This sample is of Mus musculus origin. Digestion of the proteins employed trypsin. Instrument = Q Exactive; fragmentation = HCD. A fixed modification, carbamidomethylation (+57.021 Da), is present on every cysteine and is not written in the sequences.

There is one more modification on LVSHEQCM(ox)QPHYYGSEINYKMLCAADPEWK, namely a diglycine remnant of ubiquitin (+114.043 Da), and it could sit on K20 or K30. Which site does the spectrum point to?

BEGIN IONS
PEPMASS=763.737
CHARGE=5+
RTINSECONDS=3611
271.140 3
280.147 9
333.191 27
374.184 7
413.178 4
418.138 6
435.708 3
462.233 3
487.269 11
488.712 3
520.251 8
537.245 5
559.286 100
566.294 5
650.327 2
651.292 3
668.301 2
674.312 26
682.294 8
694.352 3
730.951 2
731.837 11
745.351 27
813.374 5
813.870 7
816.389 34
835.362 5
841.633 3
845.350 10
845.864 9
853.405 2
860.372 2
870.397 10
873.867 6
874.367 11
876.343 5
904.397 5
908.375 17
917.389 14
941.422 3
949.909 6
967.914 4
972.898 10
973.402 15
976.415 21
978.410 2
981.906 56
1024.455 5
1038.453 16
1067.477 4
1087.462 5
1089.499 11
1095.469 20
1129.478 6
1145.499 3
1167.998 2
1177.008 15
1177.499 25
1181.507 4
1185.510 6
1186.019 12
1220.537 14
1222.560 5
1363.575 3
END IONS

K20, not K30, is consistent with y4 at 559.286, y6 at 745.351 and y7 at 816.389. The answer is K20, corresponding to LVSHEQCM(ox)QPHYYGSEINYK(gg)MLCAADPEWK.

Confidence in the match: near certain
Fragment annotation: 271.140 y4-H2O++, 280.147 y4++, 333.191 y2, 374.184 internal K(gg)M, 413.178 internal PEW, 418.138 internal EQC, 462.233 y3, 487.269 internal K(gg)ML, 488.712 y8++, 520.251 internal NYK(gg), 537.245 internal YK(gg)M, 559.286 y4, 566.294 b5, 650.327 internal YK(gg)ML, 651.292 internal NYK(gg)M, 674.312 y5, 682.294 b11++, 694.352 b6, 731.837 y11++, 745.351 y6, 813.374 y12++, 813.870 y12++ isotope, 816.389 y7, 845.350 b13++, 870.397 y13++, 873.867 b14++, 874.367 b14++ isotope, 908.375 b15-H2O++, 917.389 b15++, 972.898 b16-H2O++, 973.402 b16-NH3++, 976.415 y8, 981.906 b16++, 1038.453 b17++, 1089.499 y9, 1095.469 b18++, 1129.478 b9, 1167.998 b19-H2O++, 1177.008 b19++, 1220.537 y10, 1363.575 b11